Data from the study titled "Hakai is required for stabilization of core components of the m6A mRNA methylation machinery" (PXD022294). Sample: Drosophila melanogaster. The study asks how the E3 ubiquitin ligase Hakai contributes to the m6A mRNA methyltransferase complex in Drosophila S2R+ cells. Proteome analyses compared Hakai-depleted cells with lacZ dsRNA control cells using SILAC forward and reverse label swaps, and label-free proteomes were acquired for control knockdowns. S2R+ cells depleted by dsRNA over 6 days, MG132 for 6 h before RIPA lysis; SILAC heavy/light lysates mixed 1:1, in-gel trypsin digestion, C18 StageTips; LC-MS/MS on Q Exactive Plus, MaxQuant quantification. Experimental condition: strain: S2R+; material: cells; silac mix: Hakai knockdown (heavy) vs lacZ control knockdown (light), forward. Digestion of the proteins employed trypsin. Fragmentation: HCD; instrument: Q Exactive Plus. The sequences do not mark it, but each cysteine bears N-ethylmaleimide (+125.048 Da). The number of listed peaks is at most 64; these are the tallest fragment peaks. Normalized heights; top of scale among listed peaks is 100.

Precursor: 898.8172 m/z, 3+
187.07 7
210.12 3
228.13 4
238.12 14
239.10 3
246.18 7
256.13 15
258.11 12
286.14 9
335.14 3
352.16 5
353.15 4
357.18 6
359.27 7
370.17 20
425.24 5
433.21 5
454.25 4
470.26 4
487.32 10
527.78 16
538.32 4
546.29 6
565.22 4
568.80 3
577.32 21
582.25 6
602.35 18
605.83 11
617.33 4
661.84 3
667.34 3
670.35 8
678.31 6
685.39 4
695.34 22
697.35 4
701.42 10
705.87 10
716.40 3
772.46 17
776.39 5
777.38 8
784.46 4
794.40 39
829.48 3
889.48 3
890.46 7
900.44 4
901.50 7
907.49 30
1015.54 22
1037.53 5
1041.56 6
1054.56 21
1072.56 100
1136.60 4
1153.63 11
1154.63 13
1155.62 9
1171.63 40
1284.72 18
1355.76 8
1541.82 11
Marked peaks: no assignments
Candidate: not identified